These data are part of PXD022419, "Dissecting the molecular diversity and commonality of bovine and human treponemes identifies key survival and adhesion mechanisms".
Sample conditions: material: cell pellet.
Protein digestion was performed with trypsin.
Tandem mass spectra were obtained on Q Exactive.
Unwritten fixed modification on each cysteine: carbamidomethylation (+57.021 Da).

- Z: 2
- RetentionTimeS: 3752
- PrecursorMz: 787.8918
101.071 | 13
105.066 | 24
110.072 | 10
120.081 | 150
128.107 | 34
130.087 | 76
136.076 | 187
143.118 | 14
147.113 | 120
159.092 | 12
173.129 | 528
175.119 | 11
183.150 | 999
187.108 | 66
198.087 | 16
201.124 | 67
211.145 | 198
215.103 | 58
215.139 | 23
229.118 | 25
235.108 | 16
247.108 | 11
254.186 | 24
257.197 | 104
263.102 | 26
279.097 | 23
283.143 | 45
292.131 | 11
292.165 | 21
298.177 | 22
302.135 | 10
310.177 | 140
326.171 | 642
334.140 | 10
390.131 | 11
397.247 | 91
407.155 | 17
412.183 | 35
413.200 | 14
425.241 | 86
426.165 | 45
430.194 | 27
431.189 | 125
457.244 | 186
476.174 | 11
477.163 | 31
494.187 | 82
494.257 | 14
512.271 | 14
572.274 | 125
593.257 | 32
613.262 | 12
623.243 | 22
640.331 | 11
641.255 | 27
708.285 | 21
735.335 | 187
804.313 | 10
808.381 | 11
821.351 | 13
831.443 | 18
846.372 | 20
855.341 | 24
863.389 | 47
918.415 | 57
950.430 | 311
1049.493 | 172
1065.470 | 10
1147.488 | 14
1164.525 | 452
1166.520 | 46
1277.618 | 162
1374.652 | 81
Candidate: SIPIDVSQYDFYK - 99%
Modifications: none
Elemental formula: C74H107N15O23
Calculated mass: 1573.7664 Da
Intensity explained: 85%
Backbone bonds with an ion: 11 of 12
Protein: Large ribosomal subunit protein bL25 (rplY, A0A0B7GS07)
Residues: 39-51
Order taken from the database: S1-I2
Matched peaks: 101.071 -> immonium Q, 120.081 -> immonium F, 130.087 -> y1-17, 136.076 -> immonium Y, 147.113 -> y1, 173.129 -> a2, 183.150 -> IP-28 internal, 187.108 -> VS internal, 201.124 -> b2, 211.145 -> IP internal, 215.103 -> DV internal, 229.118 -> ID internal, 235.108 -> DF-28 internal, 263.102 -> DF internal, 279.097 -> YD internal, 292.131 -> QY internal, 292.165 -> y2-18, 298.177 -> b3, 302.135 -> DVS internal, 310.177 -> y2, 326.171 -> PID internal, 407.155 -> QYD internal, 425.241 -> PIDV internal, 426.165 -> YDF internal, 430.194 -> DVSQ internal, 457.244 -> y3, 494.187 -> SQYD internal, 512.271 -> PIDVS internal, 572.274 -> y4, 640.331 -> PIDVSQ internal, 735.335 -> y5, 846.372 -> y6-17, 863.389 -> y6, 950.430 -> y7, 1049.493 -> y8, 1147.488 -> y9-17, 1164.525 -> y9, 1277.618 -> y10, 1374.652 -> y11